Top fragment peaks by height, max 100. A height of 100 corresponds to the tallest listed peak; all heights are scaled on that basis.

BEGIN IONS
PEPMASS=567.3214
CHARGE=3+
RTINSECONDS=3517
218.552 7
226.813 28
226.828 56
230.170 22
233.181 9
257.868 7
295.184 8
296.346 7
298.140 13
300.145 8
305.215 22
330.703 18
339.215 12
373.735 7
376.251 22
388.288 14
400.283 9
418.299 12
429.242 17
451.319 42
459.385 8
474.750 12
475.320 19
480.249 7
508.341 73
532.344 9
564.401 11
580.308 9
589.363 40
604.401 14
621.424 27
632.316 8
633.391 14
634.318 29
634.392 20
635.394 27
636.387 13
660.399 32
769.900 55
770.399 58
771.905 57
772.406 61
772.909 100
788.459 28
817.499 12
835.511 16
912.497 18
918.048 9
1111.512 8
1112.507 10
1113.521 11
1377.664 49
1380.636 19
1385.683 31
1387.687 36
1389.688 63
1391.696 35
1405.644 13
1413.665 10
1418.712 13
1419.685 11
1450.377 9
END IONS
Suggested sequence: (tmtpro)-AVNAQC(cam)MIGK(tmtpro)
Assignment confidence: very strong, 99%
Molecular formula: C60[13C]14H128N16[15N]4O20S2 | Theoretical neutral mass: 1698.9406 Da | Intensity explained: 23% | Backbone bonds with an ion: 8 of 9 | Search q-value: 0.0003 | Protein match: Uncharacterized protein (Bd1906, Q6MLU8) | Protein positions: 115-124 | Precursor neutral mass: 1698.942 Da | Residues whose order the peaks leave open: C6-M7
Explained peaks: 508.34 y2, 451.32 y1, 589.36 b3, 660.40 b4, 788.46 b5, 621.42 y3, 305.22 intact tag, 376.25 b1, 475.32 b2, 912.50 y5, 604.40 y3-NH3

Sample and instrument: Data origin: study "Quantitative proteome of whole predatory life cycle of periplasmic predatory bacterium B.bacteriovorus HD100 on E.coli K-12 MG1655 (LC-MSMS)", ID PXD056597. Sample source (organism): Bdellovibrio bacteriovorus HD100. Sample details: strain: HD100 and K-12 MG1655; material: cell pellet; genotype: wild type; medium: Ca/HEPES buffer. Proteins were proteolysed with trypsin. Spectra were acquired on Orbitrap Fusion Lumos.